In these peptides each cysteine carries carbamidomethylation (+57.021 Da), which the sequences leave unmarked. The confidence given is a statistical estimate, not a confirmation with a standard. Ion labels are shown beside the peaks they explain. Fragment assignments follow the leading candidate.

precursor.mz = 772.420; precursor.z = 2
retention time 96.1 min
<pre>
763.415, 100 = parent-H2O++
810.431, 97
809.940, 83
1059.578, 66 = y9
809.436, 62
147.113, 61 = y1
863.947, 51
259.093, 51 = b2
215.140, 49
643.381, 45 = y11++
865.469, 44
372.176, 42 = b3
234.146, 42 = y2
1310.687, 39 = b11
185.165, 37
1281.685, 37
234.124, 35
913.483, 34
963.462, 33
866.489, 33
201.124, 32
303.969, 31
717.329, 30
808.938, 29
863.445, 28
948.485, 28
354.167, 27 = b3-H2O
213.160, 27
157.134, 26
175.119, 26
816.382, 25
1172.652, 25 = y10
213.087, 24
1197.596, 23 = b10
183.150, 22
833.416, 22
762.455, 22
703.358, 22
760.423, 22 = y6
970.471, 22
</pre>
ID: EELIDAIRQELSK (99%)
Mods: none
Calculated monoisotopic mass: 1542.8253 Da
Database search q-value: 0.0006
Residues the ladder does not order: D5-I7, R8-E10

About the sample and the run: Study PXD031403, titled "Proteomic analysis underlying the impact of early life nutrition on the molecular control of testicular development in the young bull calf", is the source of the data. Organism of origin: Bos taurus. Conditions of this sample: material: testes parenchyma. Peptides were generated by digestion with trypsin. Instrument: Q Exactive, HCD.